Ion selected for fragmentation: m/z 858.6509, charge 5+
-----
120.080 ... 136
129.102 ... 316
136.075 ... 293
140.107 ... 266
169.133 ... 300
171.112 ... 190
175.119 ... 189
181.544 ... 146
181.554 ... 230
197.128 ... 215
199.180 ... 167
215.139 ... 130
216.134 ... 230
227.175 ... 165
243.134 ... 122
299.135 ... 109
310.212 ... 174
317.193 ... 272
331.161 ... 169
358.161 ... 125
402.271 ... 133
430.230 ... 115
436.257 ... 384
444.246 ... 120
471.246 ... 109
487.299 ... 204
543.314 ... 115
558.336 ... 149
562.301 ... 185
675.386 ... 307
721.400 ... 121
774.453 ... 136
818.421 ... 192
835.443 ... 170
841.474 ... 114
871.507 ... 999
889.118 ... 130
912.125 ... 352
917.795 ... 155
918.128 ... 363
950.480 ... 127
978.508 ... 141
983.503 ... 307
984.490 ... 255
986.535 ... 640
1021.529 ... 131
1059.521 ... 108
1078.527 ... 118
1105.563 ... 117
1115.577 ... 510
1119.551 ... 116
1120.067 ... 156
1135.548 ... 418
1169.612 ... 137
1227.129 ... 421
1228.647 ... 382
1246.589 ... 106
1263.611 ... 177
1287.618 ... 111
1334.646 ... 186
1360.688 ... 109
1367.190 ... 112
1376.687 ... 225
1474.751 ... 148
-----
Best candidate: SKDIVLVAYSALGSHREEPWVDPN(deam)SPVLLEDPVLC(cam)ALAK [0.75]; else SKDIVLVAYSALGSHREEPWVDPNSPVLLEDPVLC(cam)ALAK selected as M+1 [0.20]
Deamidation and a 13C precursor both add about 1 Da.
Precursor neutral mass: 4288.218 Da
What each peak is (first sequence): 402.271 (y4) | 562.301 (y5 +C(cam)) | 675.386 (y6 +L) | 774.453 (y7 +V) | 871.507 (y8 +P) | 436.257 (y8^2+) | 986.535 (y9 +D) | 1115.577 (y10 +E) | 216.134 (b2 +SK) | 331.161 (b3 +D) | 444.246 (b4 +I) | 543.314 (b5 +V) | 978.508 (b18^2+) | 1169.612 (b21^2+ +PWV) | 1227.129 (b22^2+ +D) | 818.421 (b22^3+) | 889.118 (b24^3+ +PN(deam)) | 1376.687 (b25^2+ +S) | 918.128 (b25^3+) | 950.480 (b26^3+ +P) | 1474.751 (b27^2+ +V) | 983.503 (b27^3+) | 129.102 (y1-18) | 169.133 (int PV-28) | 171.112 (int VA) | 197.128 (int PV) | 199.180 (int LL-28) | 215.139 (int LE-28) | 227.175 (int LL) | 243.134 (int LE) | 310.212 (int PVL) | 358.161 (int LED) | 471.246 (int LLED) | 136.075 (Y immonium)

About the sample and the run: Species listed for the study: Escherichia coli and Homo sapiens. Sample conditions: strain: A549; material: cells; treatment: 4% formaldehyde fixation; dose: 1 mM labeling reagent; time: 30 min labeling; medium: Ham's F-12K with 10% FBS. The digesting enzyme was trypsin. Fragmentation by HCD; spectra measured on Orbitrap Eclipse.